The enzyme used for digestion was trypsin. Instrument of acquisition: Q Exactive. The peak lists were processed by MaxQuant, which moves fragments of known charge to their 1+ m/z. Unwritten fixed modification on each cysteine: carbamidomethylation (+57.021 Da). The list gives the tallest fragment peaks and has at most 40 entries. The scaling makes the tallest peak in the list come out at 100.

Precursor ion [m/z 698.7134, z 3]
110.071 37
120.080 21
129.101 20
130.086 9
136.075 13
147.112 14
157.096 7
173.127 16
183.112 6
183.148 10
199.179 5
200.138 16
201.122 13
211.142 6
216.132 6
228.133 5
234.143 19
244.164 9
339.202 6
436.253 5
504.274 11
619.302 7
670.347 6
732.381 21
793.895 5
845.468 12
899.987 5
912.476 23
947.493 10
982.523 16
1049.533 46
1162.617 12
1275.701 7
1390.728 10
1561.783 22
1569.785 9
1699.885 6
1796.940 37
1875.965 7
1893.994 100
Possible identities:
  ISPPLQAYIEHLLDNGVSK (99%)
Mods: none | Error: +1.3 ppm | Bonds covered: 10 of 18 | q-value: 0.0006
Fragment ions: 110.071 immonium H; 129.101 y(1)-H2O; 130.086 y(1)-NH3; 136.075 immonium Y; 147.112 y(1); 157.096 int GV; 173.127 a(2); 183.112 b(2)-H2O; 183.148 int PL-CO; 201.122 b(2); 211.142 int PL; 216.132 y(2)-H2O; 234.143 y(2); 339.202 int PLQ; 436.253 int PPLQ; 504.274 y(5); 619.302 y(6); 670.347 int PPLQAY; 732.381 y(7); 845.468 y(8); 947.493 y(17)++; 982.523 y(9); 1569.785 y(14)-NH3; 1699.885 y(15); 1796.940 y(16); 1875.965 y(17)-H2O; 1893.994 y(17)